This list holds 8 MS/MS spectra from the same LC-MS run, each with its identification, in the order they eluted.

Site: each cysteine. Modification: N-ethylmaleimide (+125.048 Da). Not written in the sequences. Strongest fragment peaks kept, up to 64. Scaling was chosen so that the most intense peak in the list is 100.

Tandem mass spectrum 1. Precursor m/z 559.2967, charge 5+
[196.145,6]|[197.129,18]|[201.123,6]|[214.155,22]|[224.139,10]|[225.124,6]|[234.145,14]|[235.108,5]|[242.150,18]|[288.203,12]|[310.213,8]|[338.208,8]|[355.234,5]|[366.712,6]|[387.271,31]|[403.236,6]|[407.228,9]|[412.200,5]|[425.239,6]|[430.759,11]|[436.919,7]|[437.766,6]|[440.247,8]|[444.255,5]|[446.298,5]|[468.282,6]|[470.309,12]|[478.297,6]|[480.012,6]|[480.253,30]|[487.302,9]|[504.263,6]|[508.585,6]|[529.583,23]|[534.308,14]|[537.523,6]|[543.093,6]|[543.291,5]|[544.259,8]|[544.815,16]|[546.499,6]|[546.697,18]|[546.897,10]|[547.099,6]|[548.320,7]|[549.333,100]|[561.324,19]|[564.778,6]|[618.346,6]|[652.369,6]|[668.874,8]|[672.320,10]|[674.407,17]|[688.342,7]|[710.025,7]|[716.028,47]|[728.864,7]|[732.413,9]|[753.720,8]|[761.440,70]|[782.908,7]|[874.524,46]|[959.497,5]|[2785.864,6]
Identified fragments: y2 = 288.203 | y3 = 387.271 | y4 = 534.308 | y9 2+ = 564.778 | y11 2+ = 672.320 | y12 2+ = 728.864 | b6 = 732.413 | b6 2+ = 366.712 | b7 2+ = 430.759 | b8 2+ = 487.302 | b9 2+ = 544.815 | b10 2+ = 618.346 | b11 2+ = 668.874 | b18 3+ = 716.028 | b19 3+ = 753.720 | y4-CH4SO = 470.309 | b8-H2O 2+ = 478.297 | parent-CH4SO 5+ = 546.499 | parent-CH4SO 5+ iso1 = 546.697 | parent-CH4SO 5+ iso2 = 546.897 | parent-CH4SO 5+ iso3 = 547.099
Suggested sequence: HRLPLDKIDFTLTNHNDDLM[Oxidation]VIR, probability 99%
Probably mixed in: QLISLDLVSK (2+), giving y2 = 234.145 | b2 = 242.150 | b3 = 355.234 | y4 = 446.298 | y5 = 561.324 | y6 = 674.407 | y7 = 761.440 | y8 = 874.524

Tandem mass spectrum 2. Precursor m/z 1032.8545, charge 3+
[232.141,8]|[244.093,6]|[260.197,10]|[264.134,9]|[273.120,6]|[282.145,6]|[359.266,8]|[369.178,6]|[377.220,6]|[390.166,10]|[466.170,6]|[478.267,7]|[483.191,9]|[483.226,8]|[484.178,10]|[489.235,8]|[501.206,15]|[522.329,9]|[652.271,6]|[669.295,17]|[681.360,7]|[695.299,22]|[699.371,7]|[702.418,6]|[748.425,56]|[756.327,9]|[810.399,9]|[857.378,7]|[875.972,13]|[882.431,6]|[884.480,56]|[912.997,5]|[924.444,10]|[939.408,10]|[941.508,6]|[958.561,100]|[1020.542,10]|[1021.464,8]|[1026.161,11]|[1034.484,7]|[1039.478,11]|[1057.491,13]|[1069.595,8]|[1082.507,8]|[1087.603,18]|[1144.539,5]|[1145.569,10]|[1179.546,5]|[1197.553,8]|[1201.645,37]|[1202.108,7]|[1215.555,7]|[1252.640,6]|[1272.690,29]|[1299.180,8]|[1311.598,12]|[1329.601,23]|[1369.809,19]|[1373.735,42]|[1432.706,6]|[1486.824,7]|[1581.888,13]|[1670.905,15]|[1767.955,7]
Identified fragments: y2 = 260.197 | y3 = 359.266 | y4 = 522.329 | y6 = 748.425 | y8 = 958.561 | y9 = 1087.603 | y10 = 1201.645 | y11 = 1272.690 | y12 = 1373.735 | y13 = 1486.824 | y15 = 1670.905 | y16 = 1767.955 | y16 2+ = 884.480 | y17 2+ = 912.997 | y18 2+ = 941.508 | y20 2+ = 1020.542 | b4 = 273.120 | b7 = 501.206 | b9 = 669.295 | b10 = 756.327 | b11 = 857.378 | b13 = 1057.491 | b15 = 1215.555 | b17 = 1329.601 | y9-H2O = 1069.595 | y16-NH3 2+ = 875.972 | b7-H2O = 483.191 | b7-NH3 = 484.178 | b9-NH3 = 652.271 | b13-H2O = 1039.478 | b15-H2O = 1197.553 | b17-H2O = 1311.598 | internal NE = 244.093 | internal PPS-H2O = 264.134 | internal PPS = 282.145 | internal PEY = 390.166 | internal PEYV = 489.235 | internal PLPEYV = 699.371
Suggested sequence: GGASGGNPASTTVSAGGPPSLTANEPLPEYVLK, probability 99%

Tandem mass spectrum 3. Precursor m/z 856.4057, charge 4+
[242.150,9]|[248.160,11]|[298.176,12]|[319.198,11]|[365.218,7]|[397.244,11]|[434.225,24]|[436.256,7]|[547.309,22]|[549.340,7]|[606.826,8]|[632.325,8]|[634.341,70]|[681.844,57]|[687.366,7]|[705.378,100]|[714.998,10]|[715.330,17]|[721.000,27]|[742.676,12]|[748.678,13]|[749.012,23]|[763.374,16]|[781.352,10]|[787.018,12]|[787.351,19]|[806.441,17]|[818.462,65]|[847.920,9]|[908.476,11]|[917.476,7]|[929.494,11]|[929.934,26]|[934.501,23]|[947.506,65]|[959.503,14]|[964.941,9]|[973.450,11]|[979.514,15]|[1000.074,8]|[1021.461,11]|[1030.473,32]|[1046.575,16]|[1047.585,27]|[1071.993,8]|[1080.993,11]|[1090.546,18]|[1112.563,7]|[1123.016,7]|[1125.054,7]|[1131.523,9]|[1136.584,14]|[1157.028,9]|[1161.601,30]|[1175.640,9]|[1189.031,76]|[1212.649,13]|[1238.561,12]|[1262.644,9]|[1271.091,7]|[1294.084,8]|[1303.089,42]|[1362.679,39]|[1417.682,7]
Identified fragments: y2 = 248.160 | y3 = 319.198 | y4 = 434.225 | y5 = 547.309 | y6 = 634.341 | y7 = 705.378 | y8 = 818.462 | y9 = 947.506 | y10 = 1046.575 | y11 = 1161.601 | y12 = 1262.644 | b13 = 1417.682 | b16 2+ = 929.934 | b17 2+ = 973.450 | b18 2+ = 1030.473 | b19 2+ = 1080.993 | b19 3+ = 721.000 | b20 2+ = 1131.523 | b21 2+ = 1189.031 | b22 2+ = 1238.561 | b23 2+ = 1303.089 | y7-H2O = 687.366 | y9-H2O = 929.494 | b17-NH3 2+ = 964.941 | b18-H2O 2+ = 1021.461 | b20-NH3 2+ = 1123.016 | b23-H2O 2+ = 1294.084 | internal AGI = 242.150
Suggested sequence: TSAGIRPTEFYGHFFM[Oxidation]SNTTDVELASIDATK, probability 90%

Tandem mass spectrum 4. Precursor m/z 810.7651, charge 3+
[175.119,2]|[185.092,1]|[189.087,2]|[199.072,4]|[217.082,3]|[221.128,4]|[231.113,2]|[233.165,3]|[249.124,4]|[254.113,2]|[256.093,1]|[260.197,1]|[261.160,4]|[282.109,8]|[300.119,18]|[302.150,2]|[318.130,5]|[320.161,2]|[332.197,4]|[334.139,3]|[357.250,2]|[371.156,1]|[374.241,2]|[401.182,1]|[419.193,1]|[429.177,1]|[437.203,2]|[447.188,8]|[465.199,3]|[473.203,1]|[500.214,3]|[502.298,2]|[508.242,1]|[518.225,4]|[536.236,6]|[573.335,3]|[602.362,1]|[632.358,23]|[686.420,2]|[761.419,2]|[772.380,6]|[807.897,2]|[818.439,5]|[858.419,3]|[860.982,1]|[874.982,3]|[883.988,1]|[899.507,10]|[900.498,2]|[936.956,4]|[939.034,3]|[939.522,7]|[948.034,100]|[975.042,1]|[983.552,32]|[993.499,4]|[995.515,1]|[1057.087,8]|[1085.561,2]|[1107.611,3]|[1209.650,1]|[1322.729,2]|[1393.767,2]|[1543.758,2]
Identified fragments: y2 = 260.197 | y3 = 374.241 | y4 = 502.298 | y5 = 573.335 | y6 = 686.420 | y16 2+ = 899.507 | y17 2+ = 948.034 | y18 2+ = 983.552 | y19 2+ = 1057.087 | y20 2+ = 1107.611 | b2 = 217.082 | b3 = 318.130 | b4 = 465.199 | b5 = 536.236 | y17-H2O 2+ = 939.034 | y17-NH3 2+ = 939.522 | y18-NH3 2+ = 975.042 | b2-H2O = 199.072 | b3-H2O = 300.119 | b4-H2O = 447.188 | b5-H2O = 518.225 | a2 = 189.087 | a4 = 437.203 | a5 = 508.242 | internal TF-CO = 221.128 | internal TF-H2O = 231.113 | internal TF = 249.124 | internal TFA-H2O = 302.150 | internal TFA = 320.161
Suggested sequence: DTTFAPPLESTVRDTILAQNLK, probability 90%

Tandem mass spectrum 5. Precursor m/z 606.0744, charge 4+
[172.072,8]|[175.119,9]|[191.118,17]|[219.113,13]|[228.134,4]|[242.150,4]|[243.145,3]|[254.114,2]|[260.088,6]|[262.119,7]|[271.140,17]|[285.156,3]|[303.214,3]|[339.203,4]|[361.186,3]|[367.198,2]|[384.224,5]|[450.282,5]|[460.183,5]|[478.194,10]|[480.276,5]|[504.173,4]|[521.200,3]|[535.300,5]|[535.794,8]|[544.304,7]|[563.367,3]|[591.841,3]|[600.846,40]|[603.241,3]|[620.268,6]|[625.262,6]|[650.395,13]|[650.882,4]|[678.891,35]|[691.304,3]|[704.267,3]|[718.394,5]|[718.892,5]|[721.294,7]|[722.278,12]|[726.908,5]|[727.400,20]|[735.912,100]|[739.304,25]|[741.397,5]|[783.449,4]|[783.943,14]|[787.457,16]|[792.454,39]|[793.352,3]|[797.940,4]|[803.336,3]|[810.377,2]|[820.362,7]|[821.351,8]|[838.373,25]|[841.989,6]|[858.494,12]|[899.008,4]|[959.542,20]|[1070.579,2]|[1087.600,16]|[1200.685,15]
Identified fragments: y1 = 175.119 | y2 = 303.214 | y3 = 450.282 | y4 = 563.367 | y5 = 650.395 | y6 = 787.457 | y7 = 858.494 | y8 = 959.542 | y8 2+ = 480.276 | y9 = 1087.600 | y9 2+ = 544.304 | y10 = 1200.685 | y10 2+ = 600.846 | y12 2+ = 678.891 | y13 2+ = 735.912 | y14 2+ = 792.454 | y15 2+ = 841.989 | y16 2+ = 899.008 | b2 = 219.113 | b5 = 478.194 | b6 = 625.262 | b7 = 739.304 | b8 = 838.373 | y9-NH3 = 1070.579 | y9-H2O 2+ = 535.300 | y9-NH3 2+ = 535.794 | y10-H2O 2+ = 591.841 | y13-H2O 2+ = 726.908 | y13-NH3 2+ = 727.400 | y14-H2O 2+ = 783.449 | y14-NH3 2+ = 783.943 | b5-H2O = 460.183 | b7-H2O = 721.294 | b7-NH3 = 722.278 | b8-H2O = 820.362 | b8-NH3 = 821.351 | a2 = 191.118 | a8 = 810.377 | internal NG = 172.072 | internal IN = 228.134 | internal LQ = 242.150 | internal SGD = 260.088 | internal FN = 262.119 | internal NGV = 271.140 | internal ING = 285.156 | internal FNV = 361.186 | internal VING = 384.224
Suggested sequence: FASGDFNVINGVLQTAHSLFKR, probability 99%

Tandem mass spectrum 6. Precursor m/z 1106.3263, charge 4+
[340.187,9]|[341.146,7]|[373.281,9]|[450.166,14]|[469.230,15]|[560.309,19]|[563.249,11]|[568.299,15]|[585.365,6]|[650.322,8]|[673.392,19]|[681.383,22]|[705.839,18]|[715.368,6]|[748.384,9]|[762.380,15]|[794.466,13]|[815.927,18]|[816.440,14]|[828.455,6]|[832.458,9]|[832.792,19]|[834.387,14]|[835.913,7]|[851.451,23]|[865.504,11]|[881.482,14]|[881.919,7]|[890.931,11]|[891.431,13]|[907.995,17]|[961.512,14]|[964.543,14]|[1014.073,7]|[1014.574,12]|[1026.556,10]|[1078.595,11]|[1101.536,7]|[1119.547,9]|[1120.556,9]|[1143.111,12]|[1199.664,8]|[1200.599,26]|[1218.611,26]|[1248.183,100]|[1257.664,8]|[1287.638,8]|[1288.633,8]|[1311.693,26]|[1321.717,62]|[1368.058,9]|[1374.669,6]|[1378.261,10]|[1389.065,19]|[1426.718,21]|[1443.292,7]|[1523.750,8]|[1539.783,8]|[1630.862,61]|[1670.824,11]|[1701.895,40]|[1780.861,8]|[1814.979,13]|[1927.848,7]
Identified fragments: y3 = 373.281 | y5 = 585.365 | y10 = 1257.664 | y13 = 1630.862 | y13 2+ = 815.927 | y14 = 1701.895 | y14 2+ = 851.451 | y15 = 1814.979 | y15 2+ = 907.995 | y16 2+ = 964.543 | y17 2+ = 1014.073 | y18 2+ = 1078.595 | y19 2+ = 1143.111 | y20 2+ = 1199.664 | y21 2+ = 1248.183 | y21 3+ = 832.458 | y22 2+ = 1321.717 | y22 3+ = 881.482 | y23 2+ = 1378.261 | y36 3+ = 1389.065 | b10 = 1119.547 | b11 = 1218.611 | b15 2+ = 834.387 | b16 = 1780.861 | b16 2+ = 890.931 | b10-H2O = 1101.536 | b11-H2O = 1200.599 | b12-H2O = 1287.638 | b12-NH3 = 1288.633 | b13-H2O = 1374.669 | b16-H2O 2+ = 881.919 | internal PLE = 340.187 | internal PEN = 341.146 | internal SSM[Oxidation]Q = 450.166 | internal PLEE = 469.230 | internal PLEEV = 568.299 | internal PLEEVL = 681.383 | y21 3+ iso1 = 832.792 | b16 2+ iso1 = 891.431 | y17 2+ iso1 = 1014.574 | b10 iso1 = 1120.556
Suggested sequence: EQPENLVTHAVSSM[Oxidation]QIFPLEEVLIAPYLSNEWRPDLIK, probability 90%

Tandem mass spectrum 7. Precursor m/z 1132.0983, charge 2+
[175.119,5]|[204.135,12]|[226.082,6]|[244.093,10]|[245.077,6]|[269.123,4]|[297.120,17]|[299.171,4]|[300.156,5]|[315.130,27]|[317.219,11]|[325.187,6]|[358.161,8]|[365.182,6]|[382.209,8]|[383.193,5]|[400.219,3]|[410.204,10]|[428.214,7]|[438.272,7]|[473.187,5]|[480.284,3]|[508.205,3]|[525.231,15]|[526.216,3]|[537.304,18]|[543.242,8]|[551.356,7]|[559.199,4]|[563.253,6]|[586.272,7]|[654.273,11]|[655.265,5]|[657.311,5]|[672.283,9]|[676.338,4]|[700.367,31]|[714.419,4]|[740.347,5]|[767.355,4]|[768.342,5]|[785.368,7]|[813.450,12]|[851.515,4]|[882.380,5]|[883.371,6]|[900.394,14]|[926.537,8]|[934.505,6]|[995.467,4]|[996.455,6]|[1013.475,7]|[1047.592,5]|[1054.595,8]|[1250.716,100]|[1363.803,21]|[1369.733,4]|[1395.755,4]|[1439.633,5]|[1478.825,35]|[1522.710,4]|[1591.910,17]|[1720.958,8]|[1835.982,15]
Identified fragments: y2 = 204.135 | y3 = 317.219 | y4 = 480.284 | y5 = 537.304 | y6 = 700.367 | y7 = 813.450 | y8 = 926.537 | y9 = 1054.595 | y11 = 1250.716 | y12 = 1363.803 | y13 = 1478.825 | y14 = 1591.910 | y15 = 1720.958 | y16 = 1835.982 | b2 = 244.093 | b3 = 315.130 | b4 = 428.214 | b5 = 543.242 | b6 = 672.283 | b7 = 785.368 | b8 = 900.394 | b9 = 1013.475 | b2-H2O = 226.082 | b3-H2O = 297.120 | b4-H2O = 410.204 | b5-H2O = 525.231 | b5-NH3 = 526.216 | b6-H2O = 654.273 | b7-H2O = 767.355 | b7-NH3 = 768.342 | b8-H2O = 882.380 | b8-NH3 = 883.371 | b9-H2O = 995.467 | b9-NH3 = 996.455 | a4 = 400.219 | internal DE = 245.077 | internal NAL = 299.171 | internal ALD = 300.156 | internal PVQ = 325.187 | internal LDE = 358.161 | internal LPVQ = 438.272 | internal DELD = 473.187 | internal PVQLI = 551.356 | internal PVQLIY = 714.419
Suggested sequence: ENALDELDLPVQLIYGYLGK, probability 99%

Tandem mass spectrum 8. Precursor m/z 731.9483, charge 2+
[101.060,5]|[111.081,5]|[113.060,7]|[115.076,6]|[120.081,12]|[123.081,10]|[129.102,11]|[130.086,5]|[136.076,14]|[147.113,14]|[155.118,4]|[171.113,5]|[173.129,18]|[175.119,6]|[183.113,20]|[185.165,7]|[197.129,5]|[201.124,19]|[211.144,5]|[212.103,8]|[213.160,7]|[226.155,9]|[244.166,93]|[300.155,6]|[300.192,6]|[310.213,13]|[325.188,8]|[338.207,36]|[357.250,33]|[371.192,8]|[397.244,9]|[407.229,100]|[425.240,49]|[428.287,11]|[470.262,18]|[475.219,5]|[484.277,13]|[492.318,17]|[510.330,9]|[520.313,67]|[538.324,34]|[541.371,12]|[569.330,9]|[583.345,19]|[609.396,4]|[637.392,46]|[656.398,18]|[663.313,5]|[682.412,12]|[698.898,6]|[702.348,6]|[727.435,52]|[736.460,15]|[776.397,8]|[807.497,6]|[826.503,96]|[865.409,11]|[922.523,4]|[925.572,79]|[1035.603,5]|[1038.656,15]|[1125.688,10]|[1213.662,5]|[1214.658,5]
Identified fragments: y1 = 147.113 | y2 = 244.166 | y3 = 357.250 | y4 = 428.287 | y5 = 541.371 | y6 = 656.398 | y7 = 727.435 | y8 = 826.503 | y9 = 925.572 | y10 = 1038.656 | y11 = 1125.688 | b3 = 338.207 | b4 = 425.240 | b5 = 538.324 | b6 = 637.392 | b7 = 736.460 | b8 = 807.497 | b9 = 922.523 | b10 = 1035.603 | y1-H2O = 129.102 | y1-NH3 = 130.086 | y2-H2O = 226.155 | b4-H2O = 407.229 | b5-H2O = 520.313 | a2 = 197.129 | a3 = 310.213 | a4 = 397.244 | a5 = 510.330 | a6 = 609.396 | internal VA = 171.113 | internal LS-CO = 173.129 | internal LS-H2O = 183.113 | internal LV-CO = 185.165 | internal LS = 201.124 | internal LP = 211.144 | internal LV = 213.160 | internal ADL = 300.155 | internal SLV = 300.192 | internal ADLA = 371.192
Suggested sequence: [Gln->pyro-Glu]-QLLSLVVADLALPK, probability 99%

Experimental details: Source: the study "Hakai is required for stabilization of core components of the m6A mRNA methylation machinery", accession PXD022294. The biological material was derived from Drosophila melanogaster. Conditions of this sample: strain: S2R+; material: cells; genotype: control knockdown (lacZ dsRNA). The enzyme used for digestion was trypsin. Acquisition: HCD on Q Exactive Plus.